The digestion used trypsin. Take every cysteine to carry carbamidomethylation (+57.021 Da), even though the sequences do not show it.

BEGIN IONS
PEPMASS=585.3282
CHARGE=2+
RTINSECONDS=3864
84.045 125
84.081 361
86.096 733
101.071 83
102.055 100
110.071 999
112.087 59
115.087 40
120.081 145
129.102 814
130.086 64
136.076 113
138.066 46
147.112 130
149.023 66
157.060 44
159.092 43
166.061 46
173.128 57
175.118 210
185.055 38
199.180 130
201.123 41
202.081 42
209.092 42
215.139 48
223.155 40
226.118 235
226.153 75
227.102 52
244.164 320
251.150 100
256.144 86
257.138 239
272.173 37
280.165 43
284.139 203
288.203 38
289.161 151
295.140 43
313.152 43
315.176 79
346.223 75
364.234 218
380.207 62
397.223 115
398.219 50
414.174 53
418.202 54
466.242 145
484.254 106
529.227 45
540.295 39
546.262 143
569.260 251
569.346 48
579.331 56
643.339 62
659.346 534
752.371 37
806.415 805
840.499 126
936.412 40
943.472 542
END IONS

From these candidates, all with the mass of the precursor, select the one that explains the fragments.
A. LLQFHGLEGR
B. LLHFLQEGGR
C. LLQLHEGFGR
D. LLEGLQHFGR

B, that is, LLHFLQEGGR.

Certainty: strong
Explained peaks: 84.045 = Imm-E-H2O | 86.096 = Imm-L/I | 101.071 = Imm-Q | 102.055 = Imm-E | 110.071 = Imm-H | 112.087 = Imm-R-NH3 | 120.081 = Imm-F | 175.118 = y1 | 199.180 = a2 | 223.155 = internal-LH-CO | 251.150 = internal-LH | 289.161 = y3 | 346.223 = b3-H2O | 364.234 = b3 | 398.219 = internal-LHF | 418.202 = y4 | 546.262 = y5 | 659.346 = y6 | 806.415 = y7 | 943.472 = y8